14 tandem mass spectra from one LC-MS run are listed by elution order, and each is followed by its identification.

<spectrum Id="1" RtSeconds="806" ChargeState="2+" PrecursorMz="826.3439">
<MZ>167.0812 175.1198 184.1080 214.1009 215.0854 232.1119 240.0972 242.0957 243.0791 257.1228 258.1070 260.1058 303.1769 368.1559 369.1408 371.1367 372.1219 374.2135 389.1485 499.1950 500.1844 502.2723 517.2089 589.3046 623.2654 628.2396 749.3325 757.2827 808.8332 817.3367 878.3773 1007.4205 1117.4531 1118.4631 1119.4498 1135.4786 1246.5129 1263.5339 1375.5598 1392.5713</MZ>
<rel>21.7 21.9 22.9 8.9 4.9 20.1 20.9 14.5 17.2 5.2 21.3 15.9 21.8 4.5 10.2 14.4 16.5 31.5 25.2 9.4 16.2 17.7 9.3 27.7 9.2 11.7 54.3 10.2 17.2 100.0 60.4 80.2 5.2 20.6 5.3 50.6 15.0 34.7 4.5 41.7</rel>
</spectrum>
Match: QMEQQEEC[Carbamidomethyl]SQAQR
Match confidence: secure, 99%
Error: +0.4 ppm; Share of listed intensity explained: 87%; Bond coverage: 11 of 12
Assignments: 817.34 (precursor-H2O 2+), 1007.42 (y8), 878.38 (y7), 749.33 (y6), 1135.48 (y9), 1392.57 (y11), 1263.53 (y10), 374.21 (y3), 589.30 (y5), 389.15 (b3), 175.12 (y1), 303.18 (y2), 258.11 (int. EQ), 240.10 (int. EQ-H2O), 232.11 (a2), 502.27 (y4), 243.08 (b2-NH3), 372.12 (b3-NH3), 500.18 (b4-NH3), 260.11 (b2), 1246.51 (y10-NH3), 242.10 (b2-H2O), 371.14 (b3-H2O), 628.24 (b5-NH3), 757.28 (b6-NH3), 499.20 (b4-H2O), 517.21 (b4), 623.27 (y10-H2O 2+), 257.12 (int. QQ), 1375.56 (y11-NH3)

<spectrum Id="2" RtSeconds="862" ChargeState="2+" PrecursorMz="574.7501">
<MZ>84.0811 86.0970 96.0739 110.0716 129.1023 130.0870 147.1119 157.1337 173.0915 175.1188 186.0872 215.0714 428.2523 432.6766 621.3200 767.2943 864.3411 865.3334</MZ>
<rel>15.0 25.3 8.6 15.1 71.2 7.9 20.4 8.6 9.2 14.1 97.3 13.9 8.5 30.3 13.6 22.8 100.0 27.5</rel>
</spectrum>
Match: ANVPSC[Carbamidomethyl]NC[Carbamidomethyl]AR
Match confidence: probable, 90%
Error: -0.5 ppm; Share of listed intensity explained: 52%; Bond coverage: 4 of 9
Assignments: 864.34 (y7), 186.09 (b2), 432.68 (y7 2+), 767.29 (y6), 175.12 (y1)

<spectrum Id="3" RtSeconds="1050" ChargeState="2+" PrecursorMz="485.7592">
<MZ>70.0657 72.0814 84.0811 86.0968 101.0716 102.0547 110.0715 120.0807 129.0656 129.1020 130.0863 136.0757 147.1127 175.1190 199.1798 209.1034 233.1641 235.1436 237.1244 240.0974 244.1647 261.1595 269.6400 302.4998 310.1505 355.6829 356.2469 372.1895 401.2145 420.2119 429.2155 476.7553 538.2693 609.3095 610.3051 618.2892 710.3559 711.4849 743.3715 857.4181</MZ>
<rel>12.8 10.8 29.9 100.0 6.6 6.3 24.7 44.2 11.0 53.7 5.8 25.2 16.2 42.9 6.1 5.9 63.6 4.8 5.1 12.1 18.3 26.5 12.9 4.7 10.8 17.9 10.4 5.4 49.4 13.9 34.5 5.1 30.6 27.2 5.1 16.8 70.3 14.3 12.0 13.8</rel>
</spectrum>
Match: IFTAHPER
Match confidence: secure, 99%
Error: +0.7 ppm; Share of listed intensity explained: 69%; Bond coverage: 6 of 7
Assignments: 86.10 (immonium L/I), 710.36 (y6), 233.16 (a2), 401.21 (y3), 120.08 (immonium F), 175.12 (y1), 429.22 (y7 2+), 538.27 (y4), 609.31 (y5), 261.16 (b2), 110.07 (immonium H), 355.68 (y6 2+), 420.21 (y7-H2O 2+), 857.42 (y7), 269.64 (y4 2+), 70.07 (immonium P), 310.15 (int. TAH), 102.05 (immonium E), 209.10 (int. AH), 476.76 (precursor-H2O 2+)

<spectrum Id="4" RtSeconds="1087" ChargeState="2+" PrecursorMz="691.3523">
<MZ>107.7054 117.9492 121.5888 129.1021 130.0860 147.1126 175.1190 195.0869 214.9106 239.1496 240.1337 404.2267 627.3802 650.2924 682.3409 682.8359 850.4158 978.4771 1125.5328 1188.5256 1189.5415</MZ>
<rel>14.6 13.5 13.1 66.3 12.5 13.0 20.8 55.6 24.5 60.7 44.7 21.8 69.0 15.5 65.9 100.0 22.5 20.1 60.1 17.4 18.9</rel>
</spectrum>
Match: QKFQTVESEASK
Match confidence: probable, 90%
Error: +1.1 ppm; Share of listed intensity explained: 67%; Bond coverage: 5 of 11
Assignments: 682.84 (precursor-NH3 2+), 129.10 (y1-H2O), 682.34 (precursor-H2O 2+), 239.15 (b2-H2O), 1125.53 (y10), 240.13 (b2-NH3), 850.42 (y8), 404.23 (b3), 978.48 (y9), 650.29 (y6), 147.11 (y1), 130.09 (y1-NH3)

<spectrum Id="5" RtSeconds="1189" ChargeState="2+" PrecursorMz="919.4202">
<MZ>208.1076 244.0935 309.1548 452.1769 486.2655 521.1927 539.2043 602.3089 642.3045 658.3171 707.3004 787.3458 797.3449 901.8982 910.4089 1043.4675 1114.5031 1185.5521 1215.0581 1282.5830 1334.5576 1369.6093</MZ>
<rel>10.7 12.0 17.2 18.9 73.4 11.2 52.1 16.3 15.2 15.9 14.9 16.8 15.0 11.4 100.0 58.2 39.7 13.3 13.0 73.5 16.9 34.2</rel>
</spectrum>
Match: QPGADSPAAGAQEGDGPNAK
Match confidence: probable, 90%
Error: +1.1 ppm; Share of listed intensity explained: 83%; Bond coverage: 8 of 19
Assignments: 910.41 (precursor-H2O 2+), 1282.58 (y14), 486.27 (y5), 1043.47 (y11), 539.20 (b6-NH3), 1114.50 (y12), 1369.61 (y15), 452.18 (b5-NH3), 1334.56 (b15-H2O), 787.35 (y8), 658.32 (y7), 707.30 (b8-NH3), 1185.55 (y13), 208.11 (b2-H2O)

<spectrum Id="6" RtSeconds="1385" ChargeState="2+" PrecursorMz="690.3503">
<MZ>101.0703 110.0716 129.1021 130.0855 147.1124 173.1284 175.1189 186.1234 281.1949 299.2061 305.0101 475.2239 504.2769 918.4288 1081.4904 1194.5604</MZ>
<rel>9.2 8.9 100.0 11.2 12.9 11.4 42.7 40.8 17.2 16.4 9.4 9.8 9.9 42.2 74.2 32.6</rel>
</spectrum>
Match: GKIYSINEGNER
Match confidence: probable, 90%
Error: +1.4 ppm; Share of listed intensity explained: 61%; Bond coverage: 5 of 11
Assignments: 1081.49 (y9), 175.12 (y1), 918.43 (y8), 186.12 (b2), 1194.56 (y10), 281.19 (b3-H2O), 299.21 (b3), 475.22 (y4)

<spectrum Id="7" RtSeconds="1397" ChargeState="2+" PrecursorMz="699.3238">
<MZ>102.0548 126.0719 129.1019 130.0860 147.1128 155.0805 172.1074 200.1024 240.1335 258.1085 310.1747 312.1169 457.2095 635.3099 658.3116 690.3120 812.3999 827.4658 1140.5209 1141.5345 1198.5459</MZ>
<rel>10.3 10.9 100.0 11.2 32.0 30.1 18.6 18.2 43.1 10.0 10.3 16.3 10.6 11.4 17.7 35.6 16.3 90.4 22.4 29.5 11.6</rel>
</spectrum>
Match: QAEEQLNQM[Oxidation]YK
Match confidence: secure, 99%
Error: +2.7 ppm; Share of listed intensity explained: 54%; Bond coverage: 5 of 10
Assignments: 129.10 (y1-H2O), 690.31 (precursor-H2O 2+), 147.11 (y1), 172.11 (a2), 200.10 (b2), 812.40 (y6), 312.12 (b3-NH3), 1198.55 (y9), 635.31 (y5-CH4SO), 130.09 (y1-NH3), 457.21 (y3), 310.17 (y2), 102.05 (immonium E)

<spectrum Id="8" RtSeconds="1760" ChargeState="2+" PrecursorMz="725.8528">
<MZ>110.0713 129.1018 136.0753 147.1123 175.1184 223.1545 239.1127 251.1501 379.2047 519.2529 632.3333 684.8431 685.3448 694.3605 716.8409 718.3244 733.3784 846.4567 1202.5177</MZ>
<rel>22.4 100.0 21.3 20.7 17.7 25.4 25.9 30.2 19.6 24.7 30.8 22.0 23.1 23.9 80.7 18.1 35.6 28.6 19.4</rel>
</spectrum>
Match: QQNSM[Oxidation]LTLSEQR
Match confidence: probable, 90%
Error: +2.0 ppm; Share of listed intensity explained: 44%; Bond coverage: 5 of 11
Assignments: 716.84 (precursor-H2O 2+), 733.38 (y6), 632.33 (y5), 846.46 (y7), 239.11 (b2-H2O), 519.25 (y4), 718.32 (b6), 175.12 (y1)

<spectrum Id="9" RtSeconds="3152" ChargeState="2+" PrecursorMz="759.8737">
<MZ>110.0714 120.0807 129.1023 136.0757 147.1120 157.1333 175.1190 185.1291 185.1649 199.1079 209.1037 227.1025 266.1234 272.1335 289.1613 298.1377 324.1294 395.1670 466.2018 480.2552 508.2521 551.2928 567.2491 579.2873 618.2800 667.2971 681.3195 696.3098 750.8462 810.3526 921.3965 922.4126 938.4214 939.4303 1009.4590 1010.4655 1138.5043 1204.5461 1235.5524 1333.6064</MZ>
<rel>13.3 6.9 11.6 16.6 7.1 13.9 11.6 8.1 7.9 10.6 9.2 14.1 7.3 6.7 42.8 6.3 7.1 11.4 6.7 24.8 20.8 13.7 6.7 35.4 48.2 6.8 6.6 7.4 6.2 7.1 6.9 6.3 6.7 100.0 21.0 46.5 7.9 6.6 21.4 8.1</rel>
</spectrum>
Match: LGLPEAQEGNEFSK
Match confidence: secure, 99%
Error: -2.2 ppm; Share of listed intensity explained: 24%; Bond coverage: 6 of 13
Assignments: 618.28 (y11 2+), 1235.55 (y11), 1009.46 (y9), 129.10 (y1-H2O), 1138.50 (y10), 147.11 (y1), 921.40 (y8-NH3), 120.08 (immonium F), 938.42 (y8), 681.32 (y6), 298.14 (int. PEA)

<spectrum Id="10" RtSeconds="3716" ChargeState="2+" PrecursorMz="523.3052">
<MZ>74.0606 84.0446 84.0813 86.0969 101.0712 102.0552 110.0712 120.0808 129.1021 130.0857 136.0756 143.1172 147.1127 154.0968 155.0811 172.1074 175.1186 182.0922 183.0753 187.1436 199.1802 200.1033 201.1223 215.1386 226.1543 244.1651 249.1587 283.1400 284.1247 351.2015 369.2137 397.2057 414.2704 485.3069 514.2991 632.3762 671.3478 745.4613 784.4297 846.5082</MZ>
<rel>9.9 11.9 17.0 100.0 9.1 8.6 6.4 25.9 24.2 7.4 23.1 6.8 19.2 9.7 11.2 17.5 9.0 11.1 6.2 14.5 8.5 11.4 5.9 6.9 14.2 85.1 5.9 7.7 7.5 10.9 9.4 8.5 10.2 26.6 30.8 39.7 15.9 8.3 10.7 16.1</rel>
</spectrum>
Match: QATLFAGLPK
Match confidence: secure, 99%
Error: -0.9 ppm; Share of listed intensity explained: 83%; Bond coverage: 7 of 9
Assignments: 86.10 (immonium L/I), 244.17 (y2), 632.38 (y6), 514.30 (precursor-H2O 2+), 485.31 (y5), 120.08 (immonium F), 129.10 (y1-H2O), 147.11 (y1), 172.11 (a2), 84.08 (immonium K-NH3), 846.51 (y8), 671.35 (b7-H2O), 187.14 (int. TL-CO), 226.15 (y2-H2O), 84.04 (immonium Q-NH3), 200.10 (b2), 182.09 (b2-H2O), 784.43 (b8-H2O), 414.27 (y4), 74.06 (immonium T), 101.07 (a1), 397.21 (b4-NH3), 745.46 (y7), 283.14 (b3-H2O), 284.12 (b3-NH3), 130.09 (y1-NH3), 215.14 (int. TL), 183.08 (b2-NH3)

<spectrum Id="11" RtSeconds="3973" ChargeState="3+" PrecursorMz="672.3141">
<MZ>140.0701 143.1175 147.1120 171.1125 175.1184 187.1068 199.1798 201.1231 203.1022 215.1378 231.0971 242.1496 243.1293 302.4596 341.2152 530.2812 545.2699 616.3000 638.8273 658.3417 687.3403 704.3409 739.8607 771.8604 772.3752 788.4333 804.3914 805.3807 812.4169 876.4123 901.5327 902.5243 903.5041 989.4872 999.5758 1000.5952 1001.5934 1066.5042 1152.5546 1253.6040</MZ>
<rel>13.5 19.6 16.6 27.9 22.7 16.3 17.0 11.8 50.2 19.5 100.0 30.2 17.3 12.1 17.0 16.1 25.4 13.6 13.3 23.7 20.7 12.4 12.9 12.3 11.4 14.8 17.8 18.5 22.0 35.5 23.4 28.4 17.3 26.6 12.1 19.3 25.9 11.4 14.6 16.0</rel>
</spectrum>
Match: TEIEAAM[Oxidation]TYLAM[Oxidation]GAHFAR
Match confidence: secure, 99%
Error: -4.1 ppm; Share of listed intensity explained: 43%; Bond coverage: 10 of 17
Assignments: 231.10 (b2), 203.10 (a2), 876.41 (y8), 989.49 (y9), 658.34 (y6), 175.12 (y1), 812.42 (y8-CH4SO), 805.38 (y7), 530.28 (y4), 1253.60 (y11), 1152.55 (y10), 739.86 (y14-CH4SO 2+), 771.86 (y14 2+)

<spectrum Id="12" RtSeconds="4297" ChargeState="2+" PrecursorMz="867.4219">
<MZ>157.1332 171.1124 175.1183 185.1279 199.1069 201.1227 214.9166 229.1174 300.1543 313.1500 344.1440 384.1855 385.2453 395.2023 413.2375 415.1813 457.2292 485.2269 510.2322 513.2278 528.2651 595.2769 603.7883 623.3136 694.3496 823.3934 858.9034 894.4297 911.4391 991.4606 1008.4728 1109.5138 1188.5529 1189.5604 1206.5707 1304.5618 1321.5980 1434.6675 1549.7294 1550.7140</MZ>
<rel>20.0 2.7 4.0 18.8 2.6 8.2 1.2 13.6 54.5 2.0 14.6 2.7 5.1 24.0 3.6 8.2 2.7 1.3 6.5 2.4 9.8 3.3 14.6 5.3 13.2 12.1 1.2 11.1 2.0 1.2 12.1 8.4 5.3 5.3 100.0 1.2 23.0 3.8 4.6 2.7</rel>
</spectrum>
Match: ALDLDPTNAEALDGYR
Match confidence: secure, 99%
Error: +1.4 ppm; Share of listed intensity explained: 95%; Bond coverage: 13 of 15
Assignments: 1206.57 (y11), 300.15 (b3), 395.20 (y3), 1321.60 (y12), 157.13 (a2), 185.13 (b2), 603.79 (y11 2+), 344.14 (int. DLD), 229.12 (int. LD), 694.35 (y6), 1008.47 (y9), 823.39 (y7), 894.43 (y8), 528.27 (b5), 1109.51 (y10), 201.12 (int. LD-CO), 510.23 (y4), 623.31 (y5), 1189.56 (y11-H2O isotope), 1188.55 (y11-H2O), 385.25 (a4), 175.12 (y1), 413.24 (b4), 595.28 (y11-NH3 2+), 171.11 (int. PT-CO), 457.23 (int. LDLD), 384.19 (int. PTNA), 199.11 (int. PT), 513.23 (int. PTNAE), 313.15 (int. PTN), 911.44 (b9), 858.90 (precursor-NH3 2+), 1304.56 (y12-NH3)

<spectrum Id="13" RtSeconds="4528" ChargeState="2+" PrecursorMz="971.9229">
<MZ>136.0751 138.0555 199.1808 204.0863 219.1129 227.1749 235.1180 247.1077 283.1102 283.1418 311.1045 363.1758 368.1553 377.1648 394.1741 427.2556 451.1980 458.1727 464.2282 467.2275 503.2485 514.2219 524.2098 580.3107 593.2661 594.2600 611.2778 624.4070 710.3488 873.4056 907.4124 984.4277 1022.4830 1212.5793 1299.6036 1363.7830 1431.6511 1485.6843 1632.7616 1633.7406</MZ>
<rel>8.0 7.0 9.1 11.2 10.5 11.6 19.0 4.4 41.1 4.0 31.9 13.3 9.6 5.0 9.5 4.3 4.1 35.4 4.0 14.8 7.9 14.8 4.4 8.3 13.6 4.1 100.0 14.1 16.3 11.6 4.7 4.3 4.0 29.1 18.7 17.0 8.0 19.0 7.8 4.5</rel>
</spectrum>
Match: M[Oxidation]YFGESPLEYVPHQTE
Match confidence: probable, 90%
Error: -7.3 ppm; Share of listed intensity explained: 73%; Bond coverage: 9 of 15
Assignments: 611.28 (y5), 283.11 (a2), 458.17 (b3), 311.10 (b2), 1212.58 (y10), 1485.68 (y13), 235.12 (int. PH), 1299.60 (y11), 710.35 (y6), 514.22 (y4), 593.27 (y5-H2O), 363.18 (int. PHQ), 873.41 (y7), 394.17 (b3-CH4SO), 136.08 (immonium Y), 503.25 (int. PLEY), 1632.76 (y14), 377.16 (y3), 247.11 (b2-CH4SO), 984.43 (y8-H2O), 451.20 (b4-CH4SO), 594.26 (y5-NH3)

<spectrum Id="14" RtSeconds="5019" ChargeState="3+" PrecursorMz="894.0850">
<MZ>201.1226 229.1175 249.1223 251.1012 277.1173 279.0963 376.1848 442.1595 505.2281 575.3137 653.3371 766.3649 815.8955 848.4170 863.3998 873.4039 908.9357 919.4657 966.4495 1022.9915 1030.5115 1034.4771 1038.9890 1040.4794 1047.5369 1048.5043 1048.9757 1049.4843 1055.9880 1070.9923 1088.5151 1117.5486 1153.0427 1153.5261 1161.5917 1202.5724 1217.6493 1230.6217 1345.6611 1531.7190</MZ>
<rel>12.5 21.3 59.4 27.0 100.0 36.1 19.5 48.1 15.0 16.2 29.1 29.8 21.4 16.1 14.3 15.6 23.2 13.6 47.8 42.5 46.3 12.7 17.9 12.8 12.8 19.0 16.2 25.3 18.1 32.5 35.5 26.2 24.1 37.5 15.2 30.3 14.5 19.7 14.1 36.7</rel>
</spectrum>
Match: FEVEMIDWVGEDLSPDKDEGITR
Match confidence: secure, 99%
Error: -1.6 ppm; Share of listed intensity explained: 60%; Bond coverage: 13 of 22
Assignments: 277.12 (b2), 249.12 (a2), 966.45 (y17 2+), 1030.51 (y9), 1022.99 (y18 2+), 1531.72 (y14), 1088.52 (y19 2+), 1202.57 (y21 2+), 766.36 (y14 2+), 1117.55 (y10), 1153.04 (y20 2+), 908.94 (y16 2+), 815.90 (y15 2+), 229.12 (int. EV), 1230.62 (y11), 376.18 (b3), 575.31 (y5), 505.23 (b4), 1345.66 (y12), 201.12 (int. LS)

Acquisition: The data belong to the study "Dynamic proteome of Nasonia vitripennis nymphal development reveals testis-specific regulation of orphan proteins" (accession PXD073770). Biological source: Nasonia vitripennis. The protease used was trypsin. Acquired on Q Exactive HF.